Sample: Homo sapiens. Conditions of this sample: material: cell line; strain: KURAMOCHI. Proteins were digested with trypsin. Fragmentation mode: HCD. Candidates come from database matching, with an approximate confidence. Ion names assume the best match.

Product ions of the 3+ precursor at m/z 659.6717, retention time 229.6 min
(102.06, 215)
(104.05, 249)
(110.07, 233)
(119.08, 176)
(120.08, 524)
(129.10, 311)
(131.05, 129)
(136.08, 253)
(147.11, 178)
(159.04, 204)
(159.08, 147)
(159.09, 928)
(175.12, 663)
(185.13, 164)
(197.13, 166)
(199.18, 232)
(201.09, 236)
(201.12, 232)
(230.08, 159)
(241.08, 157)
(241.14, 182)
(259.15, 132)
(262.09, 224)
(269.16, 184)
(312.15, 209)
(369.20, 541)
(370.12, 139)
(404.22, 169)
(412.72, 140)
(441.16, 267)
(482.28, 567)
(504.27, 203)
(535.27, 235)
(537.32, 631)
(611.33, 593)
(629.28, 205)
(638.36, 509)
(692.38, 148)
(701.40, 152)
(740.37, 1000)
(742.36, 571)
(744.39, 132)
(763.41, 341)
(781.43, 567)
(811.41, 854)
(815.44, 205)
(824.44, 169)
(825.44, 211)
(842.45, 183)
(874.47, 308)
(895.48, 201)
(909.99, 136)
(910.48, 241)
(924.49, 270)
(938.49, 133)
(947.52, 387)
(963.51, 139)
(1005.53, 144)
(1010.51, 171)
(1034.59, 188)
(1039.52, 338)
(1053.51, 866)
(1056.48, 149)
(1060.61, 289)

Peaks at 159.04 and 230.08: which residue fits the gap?
Peak-to-peak difference 71.04; matches alanine (A), residue mass 71.04.

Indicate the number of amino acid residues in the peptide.
Length: 17 residues.

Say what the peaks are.
102.06 = imm. E | 110.07 = imm. H | 131.05 = a1 | 159.04 = b1 | 159.09 = imm. W | 175.12 = y1 | 185.13 = int(LA) | 197.13 = int(PV) | 201.09 = int(AE) | 230.08 = b2 | 369.20 = y3 | 482.28 = y4 | 611.33 = y5 | 629.28 = b5 | 740.37 = y6 | 742.36 = b6 | 781.43 = y14^2 | 811.41 = y7 | 874.47 = y15^2 | 909.99 = y16^2 | 924.49 = y8 | 938.49 = b8 | 1039.52 = y9 | 1053.51 = b9

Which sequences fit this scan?
(+43.01)-DAWGRLPVDLAEELGHR [near certain, 99%]

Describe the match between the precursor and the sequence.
+3.5 ppm, based on a calculated m/z of 659.6694.

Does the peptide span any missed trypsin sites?
Missed cleavages: 1; C-terminal to R5.

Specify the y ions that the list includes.
y1, y3, y4, y5, y6, y7, y8, y9, y14, y15 and y16.

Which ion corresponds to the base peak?
Assignment for m/z 740.37: y6, i.e. the last 6 residues (EELGHR), charge 1+.